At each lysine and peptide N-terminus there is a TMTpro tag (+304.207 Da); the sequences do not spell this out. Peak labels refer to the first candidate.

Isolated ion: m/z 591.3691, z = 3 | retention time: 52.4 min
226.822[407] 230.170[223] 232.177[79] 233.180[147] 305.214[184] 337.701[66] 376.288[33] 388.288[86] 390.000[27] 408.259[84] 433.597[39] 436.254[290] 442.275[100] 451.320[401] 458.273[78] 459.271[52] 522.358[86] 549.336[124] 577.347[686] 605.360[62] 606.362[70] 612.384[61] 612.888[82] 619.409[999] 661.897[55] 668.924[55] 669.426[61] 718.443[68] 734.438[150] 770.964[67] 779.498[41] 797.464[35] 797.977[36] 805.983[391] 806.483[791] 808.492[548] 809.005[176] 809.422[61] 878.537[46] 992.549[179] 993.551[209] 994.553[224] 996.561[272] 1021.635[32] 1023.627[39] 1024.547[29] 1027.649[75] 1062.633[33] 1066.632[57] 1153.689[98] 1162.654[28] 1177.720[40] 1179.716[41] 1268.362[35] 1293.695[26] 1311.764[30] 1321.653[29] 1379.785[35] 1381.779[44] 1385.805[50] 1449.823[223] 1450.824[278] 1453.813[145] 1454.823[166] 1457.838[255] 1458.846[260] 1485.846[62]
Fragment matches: 305.214: cleaved tag | 408.259: a1 | 436.254: b1 | 451.320: y1 | 522.358: y2 | 549.336: b2 | 577.347: b5²⁺ | 605.360: internal GKD | 606.362: b3 | 612.384: y6²⁺ | 612.888: y6²⁺ iso1 | 619.409: y3 | 668.924: y7²⁺ | 669.426: y7²⁺ iso1 | 718.443: internal IGKD | 734.438: y4 | 1021.635: b4-NH3 | 1153.689: b5
Putative peptide: MIGKDPAK - 0.99
Chemical formula: C61[13C]21H141N13[15N]6O20S
Explained intensity: 36%
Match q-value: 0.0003
Taxon: Bdellovibrio bacteriovorus
Measured neutral mass: 1771.085 Da

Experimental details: Species: Bdellovibrio bacteriovorus HD100. Sample details: strain: HD100 and K-12 MG1655; material: cell pellet; genotype: wild type; medium: Ca/HEPES buffer. The protease here was trypsin. Data acquired on Orbitrap Fusion Lumos.